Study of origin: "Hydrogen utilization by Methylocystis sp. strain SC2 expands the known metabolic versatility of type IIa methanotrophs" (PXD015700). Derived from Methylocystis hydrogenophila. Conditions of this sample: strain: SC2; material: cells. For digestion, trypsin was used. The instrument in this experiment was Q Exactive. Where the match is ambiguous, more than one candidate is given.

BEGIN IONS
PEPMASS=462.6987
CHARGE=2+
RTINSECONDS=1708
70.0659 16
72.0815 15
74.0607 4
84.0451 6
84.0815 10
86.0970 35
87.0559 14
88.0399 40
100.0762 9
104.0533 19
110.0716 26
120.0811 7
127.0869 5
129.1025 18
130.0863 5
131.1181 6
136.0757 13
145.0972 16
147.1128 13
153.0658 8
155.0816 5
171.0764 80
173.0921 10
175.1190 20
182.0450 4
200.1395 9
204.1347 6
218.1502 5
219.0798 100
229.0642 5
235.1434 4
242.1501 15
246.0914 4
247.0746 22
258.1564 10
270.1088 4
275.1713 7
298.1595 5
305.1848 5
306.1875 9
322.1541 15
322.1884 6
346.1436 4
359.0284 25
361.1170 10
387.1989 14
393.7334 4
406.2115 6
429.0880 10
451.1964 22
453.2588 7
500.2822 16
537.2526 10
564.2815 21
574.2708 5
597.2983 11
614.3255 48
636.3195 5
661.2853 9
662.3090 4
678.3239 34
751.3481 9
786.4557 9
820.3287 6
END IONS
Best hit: DMNLEM[Oxidation]R
Probability: 99%
Modified residues: oxidation on M6
Molecular formula: C35H61N11O14S2
Matched intensity: 49%
Backbone bonds with an ion: 5 of 6
Observed mass: 923.383 Da
Ion assignments: 84.0451 imm. E-H2O | 86.0970 imm. L/I | 87.0559 imm. N | 88.0399 a1 | 104.0533 imm. M | 175.1190 y1 | 219.0798 a2 | 229.0642 b2-H2O | 247.0746 b2 | 258.1564 y2-CH4SO | 322.1541 y2 | 361.1170 b3 | 387.1989 y3-CH4SO | 451.1964 y3 | 500.2822 y4-CH4SO | 564.2815 y4 | 614.3255 y5-CH4SO | 678.3239 y5